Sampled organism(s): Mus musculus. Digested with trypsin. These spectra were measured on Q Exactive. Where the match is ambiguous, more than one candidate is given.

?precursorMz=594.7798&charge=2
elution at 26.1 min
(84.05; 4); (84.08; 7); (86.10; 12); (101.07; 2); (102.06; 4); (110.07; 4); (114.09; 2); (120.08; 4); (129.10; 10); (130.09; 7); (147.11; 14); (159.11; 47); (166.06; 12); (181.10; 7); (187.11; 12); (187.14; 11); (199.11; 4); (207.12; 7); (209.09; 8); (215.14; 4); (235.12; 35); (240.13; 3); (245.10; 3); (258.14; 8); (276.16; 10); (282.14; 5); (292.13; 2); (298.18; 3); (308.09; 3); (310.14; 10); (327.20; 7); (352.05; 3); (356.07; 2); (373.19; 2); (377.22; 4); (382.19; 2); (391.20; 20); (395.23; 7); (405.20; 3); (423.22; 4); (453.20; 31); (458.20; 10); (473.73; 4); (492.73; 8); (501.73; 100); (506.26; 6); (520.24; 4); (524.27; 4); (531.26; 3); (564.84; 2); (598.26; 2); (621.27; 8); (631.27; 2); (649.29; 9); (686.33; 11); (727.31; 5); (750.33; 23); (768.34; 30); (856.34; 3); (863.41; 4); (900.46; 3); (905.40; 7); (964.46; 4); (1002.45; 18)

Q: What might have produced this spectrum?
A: SVPHFSEEEK
Reliability: firm, 99%

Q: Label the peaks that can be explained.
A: y_1 147.11 | y_2 276.16 | y_3 405.20 | y_5 621.27 | y_6 768.34 | y_7 905.40 | y_7++ 453.20 | y_8 1002.45 | y_8++ 501.73 | b_2 187.11 | y_1-H2O 129.10 | y_1-NH3 130.09 | y_2-H2O 258.14 | y_6-H2O 750.33 | y_8-H2O++ 492.73 | a_2 159.11 | int. PH-CO 207.12 | int. PH 235.12 | int. PHF 382.19 | int. PHFSE 598.26 | immonium E-H2O 84.05 | immonium K-NH3 84.08 | immonium E 102.06 | immonium H 110.07 | immonium F 120.08